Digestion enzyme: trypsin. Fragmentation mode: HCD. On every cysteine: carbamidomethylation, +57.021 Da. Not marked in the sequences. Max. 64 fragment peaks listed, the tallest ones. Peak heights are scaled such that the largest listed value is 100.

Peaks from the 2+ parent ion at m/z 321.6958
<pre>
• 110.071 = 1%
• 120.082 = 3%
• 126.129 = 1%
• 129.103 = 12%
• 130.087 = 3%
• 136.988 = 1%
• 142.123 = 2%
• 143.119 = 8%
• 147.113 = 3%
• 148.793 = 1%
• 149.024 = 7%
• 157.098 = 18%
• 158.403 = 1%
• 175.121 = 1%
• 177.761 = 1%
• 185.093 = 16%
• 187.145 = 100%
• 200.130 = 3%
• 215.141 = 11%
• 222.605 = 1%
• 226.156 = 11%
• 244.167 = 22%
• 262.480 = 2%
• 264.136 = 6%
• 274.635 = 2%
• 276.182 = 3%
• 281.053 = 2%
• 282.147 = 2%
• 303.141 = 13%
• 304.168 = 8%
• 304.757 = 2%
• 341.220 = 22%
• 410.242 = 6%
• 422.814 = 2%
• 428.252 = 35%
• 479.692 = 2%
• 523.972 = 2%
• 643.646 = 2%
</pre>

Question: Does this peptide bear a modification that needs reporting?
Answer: Negative.

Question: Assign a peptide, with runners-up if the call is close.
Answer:
  TLSPPK [90%]

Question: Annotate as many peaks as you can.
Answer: {"y1+": 147.113, "y2+": 244.167, "y3+": 341.220, "y4+": 428.252, "b2+": 215.141, "y1-H2O+": 129.103, "y1-NH3+": 130.087, "y2-H2O+": 226.156, "y4-H2O+": 410.242, "a2+": 187.145, "internal-SP-CO": 157.098, "internal-SP": 185.093, "internal-SPP-H2O": 264.136, "internal-SPP": 282.147}

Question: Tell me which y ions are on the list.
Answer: y1, y2, y3 and y4.

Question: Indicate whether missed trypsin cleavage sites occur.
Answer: None.

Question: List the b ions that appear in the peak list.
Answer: b2.